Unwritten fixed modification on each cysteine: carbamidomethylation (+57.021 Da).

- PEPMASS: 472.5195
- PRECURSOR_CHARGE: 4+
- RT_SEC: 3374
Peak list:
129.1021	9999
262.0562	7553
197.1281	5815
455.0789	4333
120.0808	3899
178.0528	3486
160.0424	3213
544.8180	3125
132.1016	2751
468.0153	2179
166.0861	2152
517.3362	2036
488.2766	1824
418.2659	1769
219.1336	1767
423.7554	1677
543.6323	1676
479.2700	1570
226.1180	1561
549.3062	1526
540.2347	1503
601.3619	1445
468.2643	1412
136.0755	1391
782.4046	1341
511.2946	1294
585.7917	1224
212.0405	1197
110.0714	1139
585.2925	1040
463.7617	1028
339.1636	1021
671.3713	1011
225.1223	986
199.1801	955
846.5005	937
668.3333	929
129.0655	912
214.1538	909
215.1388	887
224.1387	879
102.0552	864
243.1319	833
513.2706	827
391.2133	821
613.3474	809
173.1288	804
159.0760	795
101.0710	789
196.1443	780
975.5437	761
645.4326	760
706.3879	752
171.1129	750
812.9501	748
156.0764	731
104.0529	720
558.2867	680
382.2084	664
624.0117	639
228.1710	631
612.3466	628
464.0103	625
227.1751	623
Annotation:
101.0710	a1
102.0552	Imm-E
132.1016	y1
214.1538	a2
219.1336	y2
224.1387	b2-H2O
225.1223	b2-NH3
339.1636	b3-NH3
391.2133	b7-H2O++
418.2659	y4
423.7554	y8++
468.0153	parent-H2O++++
468.2643	parent-NH3++++
479.2700	y9-H2O++
488.2766	y9++
511.2946	y14+++
517.3362	y5
544.8180	y10++
549.3062	y15+++
601.3619	y11++
645.4326	y6
668.3333	b6-H2O
782.4046	b7-NH3
846.5005	y8
975.5437	y9
What it could be:
1. QLNSDKIIESNKVKASL, probability 0.99
PTMs: none
Theoretical neutral mass: 1886.0473 Da
Error: +0.8 ppm
Share of listed intensity explained: 34%
Bonds covered: 11 of 16
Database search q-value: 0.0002
Taxon: Homo sapiens
Neutral mass: 1886.049 Da

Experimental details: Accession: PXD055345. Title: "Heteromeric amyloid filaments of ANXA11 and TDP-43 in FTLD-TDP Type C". Species: Homo sapiens. Conditions of this sample: material: prefrontal cortex, sarkosyl-insoluble filament extract; clinical group: FTLD-TDP type C; extract: sarkosyl-insoluble, chymotrypsin digest; fraction: 4. Digest: chymotrypsin. The spectra come from Q Exactive Plus, and fragmentation was by HCD.